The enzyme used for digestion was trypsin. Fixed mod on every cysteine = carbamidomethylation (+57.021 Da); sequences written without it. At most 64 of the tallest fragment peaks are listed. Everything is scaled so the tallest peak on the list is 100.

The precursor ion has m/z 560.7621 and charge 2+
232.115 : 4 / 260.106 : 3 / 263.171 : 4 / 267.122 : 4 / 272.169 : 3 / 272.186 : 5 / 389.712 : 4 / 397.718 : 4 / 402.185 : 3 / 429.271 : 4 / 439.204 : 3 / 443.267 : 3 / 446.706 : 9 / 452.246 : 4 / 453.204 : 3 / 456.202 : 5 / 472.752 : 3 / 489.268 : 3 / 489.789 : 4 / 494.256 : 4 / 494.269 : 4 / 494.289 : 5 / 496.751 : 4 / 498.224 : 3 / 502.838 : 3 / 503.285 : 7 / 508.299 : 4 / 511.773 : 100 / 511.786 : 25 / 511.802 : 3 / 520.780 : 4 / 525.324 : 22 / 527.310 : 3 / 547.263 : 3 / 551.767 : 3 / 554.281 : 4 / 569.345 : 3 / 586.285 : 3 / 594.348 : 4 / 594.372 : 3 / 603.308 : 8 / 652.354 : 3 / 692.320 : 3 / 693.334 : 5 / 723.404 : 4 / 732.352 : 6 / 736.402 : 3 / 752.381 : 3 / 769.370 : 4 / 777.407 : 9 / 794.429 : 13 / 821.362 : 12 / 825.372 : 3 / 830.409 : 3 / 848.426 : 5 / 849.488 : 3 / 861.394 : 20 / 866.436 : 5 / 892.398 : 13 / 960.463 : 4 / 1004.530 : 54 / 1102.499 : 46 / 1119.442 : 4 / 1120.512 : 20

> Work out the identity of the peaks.
y2 +PR 272.17; y4 +PR 525.32; y4²⁺ 263.17; y5 +S[Phospho] 692.32; y6 +E 821.36; y7 +A 892.40; y7²⁺ 446.71; y4-NH3 508.30; y5-H3PO4 594.35; y6-H2O²⁺ 402.19; y7-H3PO4 794.43; y7-H3PO4²⁺ 397.72; b5-H3PO4 498.22; b8-H3PO4 848.43; p-H3PO4²⁺ 511.77; p 1120.51

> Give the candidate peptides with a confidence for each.
EVAES[Phospho]PRPR - firm, 99%

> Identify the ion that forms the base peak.
Peak m/z 511.773 -> p-H3PO4²⁺: the whole peptide after loss of phosphoric acid.